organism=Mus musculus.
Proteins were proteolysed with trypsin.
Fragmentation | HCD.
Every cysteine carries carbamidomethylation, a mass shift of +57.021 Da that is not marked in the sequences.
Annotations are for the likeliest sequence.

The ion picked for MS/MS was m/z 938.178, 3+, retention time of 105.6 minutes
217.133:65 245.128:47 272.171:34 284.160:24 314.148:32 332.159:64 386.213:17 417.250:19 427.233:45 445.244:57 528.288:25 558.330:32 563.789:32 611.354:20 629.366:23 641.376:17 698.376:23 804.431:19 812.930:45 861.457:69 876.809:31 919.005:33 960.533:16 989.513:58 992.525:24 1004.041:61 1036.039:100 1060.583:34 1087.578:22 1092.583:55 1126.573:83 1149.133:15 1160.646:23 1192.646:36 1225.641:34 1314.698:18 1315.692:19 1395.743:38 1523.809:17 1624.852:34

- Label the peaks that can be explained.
  272.171 is y_2; 386.213 is y_3; 528.288 is y_5; 641.376 is y_6; 804.431 is y_7; 861.457 is y_8; 989.513 is y_9; 1126.573 is y_10; 563.789 is y_10++; 1225.641 is y_11; 1395.743 is y_13; 698.376 is y_13++; 1523.809 is y_14; 1624.852 is y_15; 812.930 is y_15++; 919.005 is y_17++; 992.525 is y_18++; 1036.039 is y_19++; 1092.583 is y_20++; 1149.133 is y_21++; 1192.646 is y_22++; 1314.698 is y_24++; 629.366 is b_6; 1004.041 is y_19-CH4SO++; 1060.583 is y_20-CH4SO++; 1160.646 is y_22-CH4SO++; 611.354 is b_6-H2O; 217.133 is internal PF-CO; 245.128 is internal PF; 314.148 is internal PFS-H2O; 332.159 is internal PFS; 445.244 is internal LPFS; 558.330 is internal PFSLI

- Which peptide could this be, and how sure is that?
  1) ALPFSLISM[+15.9949]LVTQGLVHQGYLAANPR	99%